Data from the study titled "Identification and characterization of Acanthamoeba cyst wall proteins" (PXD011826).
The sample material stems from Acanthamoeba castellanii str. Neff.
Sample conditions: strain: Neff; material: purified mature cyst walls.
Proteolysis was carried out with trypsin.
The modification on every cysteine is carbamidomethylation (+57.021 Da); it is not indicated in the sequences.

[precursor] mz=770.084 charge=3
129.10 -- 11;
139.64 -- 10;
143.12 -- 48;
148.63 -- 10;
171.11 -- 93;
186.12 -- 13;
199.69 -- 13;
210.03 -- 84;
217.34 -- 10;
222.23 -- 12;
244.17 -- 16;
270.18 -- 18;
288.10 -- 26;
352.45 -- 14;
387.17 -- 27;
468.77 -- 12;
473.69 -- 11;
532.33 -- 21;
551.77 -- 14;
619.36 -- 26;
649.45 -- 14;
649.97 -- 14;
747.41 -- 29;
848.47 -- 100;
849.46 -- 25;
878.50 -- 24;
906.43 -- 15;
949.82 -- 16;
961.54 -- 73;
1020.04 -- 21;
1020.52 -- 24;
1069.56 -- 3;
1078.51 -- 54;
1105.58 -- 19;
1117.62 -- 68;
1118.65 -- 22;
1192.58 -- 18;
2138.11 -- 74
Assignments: 848.47 is y7; 171.11 is b2; 2138.11 is y19; 961.54 is y8; 1117.62 is y10; 1078.51 is b10; 143.12 is a2; 747.41 is y6; 619.36 is y5; 1020.04 is y18++; 532.33 is y4; 270.18 is b3; 1069.56 is y19++
Possible identities:
1. VAVVDDNHN[Deamidated]LIGVLTQSMLLR | possible, 50%
2. VAVVDDN[Deamidated]HNLIGVLTQSMLLR | unlikely, 35%
Source protein: CBS domain containing protein (ACA1_077280, L8GM13)
Position in protein: 143-163